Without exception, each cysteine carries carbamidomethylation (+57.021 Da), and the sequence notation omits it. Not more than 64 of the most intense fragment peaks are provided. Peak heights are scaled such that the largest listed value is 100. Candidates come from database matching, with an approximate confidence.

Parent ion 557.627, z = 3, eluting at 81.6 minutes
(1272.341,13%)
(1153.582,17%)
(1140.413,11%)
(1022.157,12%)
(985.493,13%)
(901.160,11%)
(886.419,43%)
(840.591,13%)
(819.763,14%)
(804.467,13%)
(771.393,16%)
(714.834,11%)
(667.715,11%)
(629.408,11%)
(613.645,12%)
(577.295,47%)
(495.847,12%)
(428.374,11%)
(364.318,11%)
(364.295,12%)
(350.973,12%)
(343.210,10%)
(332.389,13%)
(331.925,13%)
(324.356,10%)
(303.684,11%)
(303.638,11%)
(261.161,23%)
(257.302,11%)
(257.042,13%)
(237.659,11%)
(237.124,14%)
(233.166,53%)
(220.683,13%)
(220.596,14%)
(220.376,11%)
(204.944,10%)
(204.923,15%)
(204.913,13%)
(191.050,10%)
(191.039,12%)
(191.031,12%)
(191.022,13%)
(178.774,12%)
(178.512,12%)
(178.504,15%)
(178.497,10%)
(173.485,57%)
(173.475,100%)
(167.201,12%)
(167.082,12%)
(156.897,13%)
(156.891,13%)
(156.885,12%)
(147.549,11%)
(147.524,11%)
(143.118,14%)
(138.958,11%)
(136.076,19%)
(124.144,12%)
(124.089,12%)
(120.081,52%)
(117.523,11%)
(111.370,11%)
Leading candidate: LFAVSPAVDAGHYAPR (0.90)
Modifications: none
Monoisotopic mass: 1669.8576 Da
Share of listed intensity explained: 27%
Cleavages seen: 6 of 15
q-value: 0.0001
Protein's organism: Nitratidesulfovibrio vulgaris
Neutral mass: 1669.859 Da
Order not fixed by the main ion series: L1-F2, A3-S5, P6-A7, A10-Y13, A14-R16
Assigned peaks: 233.166 (a2+) | 120.081 (immonium F) | 577.295 (y11++) | 886.419 (y8+) | 261.161 (b2+) | 136.076 (immonium Y) | 1153.582 (y11+) | 771.393 (y7+) | 985.493 (y9+) | 343.210 (y3+)

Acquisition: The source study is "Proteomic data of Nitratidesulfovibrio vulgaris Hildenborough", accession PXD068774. The sample under study is from Nitratidesulfovibrio vulgaris str. Hildenborough. Sample conditions: strain: Hildenborough DSM 644; material: whole cell pellet; treatment: no sulfamethoxazole; dose: 0 µM; medium: hydrogen, acetate, sulfate; time: day 31, late stationary phase; extract: tryptic digest of crude extract. The digest was prepared with trypsin. Instrument used: Orbitrap Fusion. Fragmentation used: HCD.